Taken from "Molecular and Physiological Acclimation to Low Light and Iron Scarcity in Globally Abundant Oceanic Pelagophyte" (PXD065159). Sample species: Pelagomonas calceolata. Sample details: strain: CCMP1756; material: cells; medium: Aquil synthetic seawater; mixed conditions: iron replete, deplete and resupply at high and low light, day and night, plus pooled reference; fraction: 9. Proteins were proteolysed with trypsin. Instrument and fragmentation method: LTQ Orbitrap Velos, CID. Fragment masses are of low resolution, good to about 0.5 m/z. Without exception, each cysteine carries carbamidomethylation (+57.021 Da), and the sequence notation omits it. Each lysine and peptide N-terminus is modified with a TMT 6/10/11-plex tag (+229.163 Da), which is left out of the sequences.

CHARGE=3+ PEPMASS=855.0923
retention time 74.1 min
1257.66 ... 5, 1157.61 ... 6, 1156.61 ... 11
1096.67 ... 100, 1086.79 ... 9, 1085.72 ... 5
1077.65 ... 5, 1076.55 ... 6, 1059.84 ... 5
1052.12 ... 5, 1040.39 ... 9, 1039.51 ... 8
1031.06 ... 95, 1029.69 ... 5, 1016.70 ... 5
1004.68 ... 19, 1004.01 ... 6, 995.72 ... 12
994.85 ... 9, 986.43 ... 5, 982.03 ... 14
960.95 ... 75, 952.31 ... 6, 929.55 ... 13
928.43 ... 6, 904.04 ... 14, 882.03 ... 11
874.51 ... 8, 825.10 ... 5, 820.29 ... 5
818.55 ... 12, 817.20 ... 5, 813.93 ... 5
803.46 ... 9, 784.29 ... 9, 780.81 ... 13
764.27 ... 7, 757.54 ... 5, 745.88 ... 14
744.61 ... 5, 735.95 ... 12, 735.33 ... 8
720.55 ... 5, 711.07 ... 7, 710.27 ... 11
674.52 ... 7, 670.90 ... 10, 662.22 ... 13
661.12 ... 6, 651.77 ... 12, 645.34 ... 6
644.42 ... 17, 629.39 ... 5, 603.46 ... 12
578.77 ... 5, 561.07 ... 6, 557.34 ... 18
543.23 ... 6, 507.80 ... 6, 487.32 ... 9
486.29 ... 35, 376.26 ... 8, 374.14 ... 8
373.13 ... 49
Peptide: VFEDFM(ox)AATTEFGDLSALPTR [confident, 99%]
Mods: oxidation on M6
Molecular formula: C112[13C]4H176N25[15N]O37S
Theoretical neutral mass: 2562.2515 Da
Precursor mass error: +1.4 ppm
Explained intensity: 38%
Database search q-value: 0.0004
Precursor neutral mass: 2562.255 Da
Annotation: y3+ = 373.13; y3+ isotope = 374.14; y4+ = 486.29; y4+ isotope = 487.32; y5+ = 557.34; y11++ = 603.46; y6+ = 644.42; y6+ isotope = 645.34; b10-H2O++ = 670.90; b11-H2O++ = 735.33; b11++ = 744.61; y7+ = 757.54; b14++ = 904.04; y9+ = 929.55; b15++ = 960.95; b16++ = 1004.01; b17++ = 1039.51; y10+ = 1076.55; b8+ = 1156.61; b8+ isotope = 1157.61; b9+ = 1257.66